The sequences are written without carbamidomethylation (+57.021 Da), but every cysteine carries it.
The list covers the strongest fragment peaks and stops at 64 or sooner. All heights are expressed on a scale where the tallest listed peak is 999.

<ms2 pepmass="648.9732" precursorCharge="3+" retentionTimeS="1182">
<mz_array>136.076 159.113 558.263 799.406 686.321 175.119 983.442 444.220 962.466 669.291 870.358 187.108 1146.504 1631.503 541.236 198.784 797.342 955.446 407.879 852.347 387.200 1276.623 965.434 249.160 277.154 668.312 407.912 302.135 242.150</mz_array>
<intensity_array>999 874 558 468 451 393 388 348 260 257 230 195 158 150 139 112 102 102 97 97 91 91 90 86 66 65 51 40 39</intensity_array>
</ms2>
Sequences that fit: {"SVDTEHSNIYLQNGPDR": "secure, 99%"}
Formula: C81H125N25O31 | Bond coverage: 11 of 16 | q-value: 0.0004 | Protein: Ceruloplasmin (CP, P00450) | Location: 46-62 | Organism: Homo sapiens | Precursor neutral mass: 1943.898 Da | Order taken from the database: S1-V2, T4-H6, S7-N8, P15-D16
Annotation:
136.08 imm Y
159.11 a2
175.12 y1
187.11 b2
242.15 internal-LQ
249.16 internal-IY-CO
277.15 internal-IY
302.14 b3
387.20 y3
444.22 y4
541.24 y5-NH3
558.26 y5
668.31 y6-H2O
686.32 y6
799.41 y7
852.35 b8-H2O
870.36 b8
955.45 a9
962.47 y8
965.43 b9-H2O
983.44 b9
1146.50 b10
1276.62 y11

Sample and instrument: Biological source: Homo sapiens. Sample conditions: material: neutrophil extracellular trap proteins (nuclease-released); treatment: PMA (phorbol 12-myristate 13-acetate); dose: 50 nM; time: 4 h stimulation; medium: RPMI 1640 with 2% human AB serum. For digestion, trypsin was used. The measurements were made on Q Exactive.